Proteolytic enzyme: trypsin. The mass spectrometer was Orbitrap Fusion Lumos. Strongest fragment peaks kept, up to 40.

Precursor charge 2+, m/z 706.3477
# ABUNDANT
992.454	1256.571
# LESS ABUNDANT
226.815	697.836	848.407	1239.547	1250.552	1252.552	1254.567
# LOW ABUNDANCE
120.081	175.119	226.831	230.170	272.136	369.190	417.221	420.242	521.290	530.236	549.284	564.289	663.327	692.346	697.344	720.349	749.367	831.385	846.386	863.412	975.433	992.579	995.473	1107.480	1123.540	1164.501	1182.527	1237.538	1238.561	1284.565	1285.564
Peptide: [TMTpro]-DENGQFQNR [secure, 99%]
Formula: C52[13C]7H91N17[15N]2O21; Calculated mass: 1410.6812 Da
Peak labels:
immonium F	120.081
y1	175.119
y2-NH3	272.136
y3	417.221
b1	420.242
a2	521.290
b2	549.284
y4	564.289
b3	663.327
y5	692.346
parent-H2O²⁺	697.344
parent-NH3²⁺	697.836
b4	720.349
y6	749.367
b5-NH3	831.385
y7-NH3	846.386
b5	848.407
y7	863.412
y8-NH3	975.433
y8	992.454
b6	995.473
b7	1123.540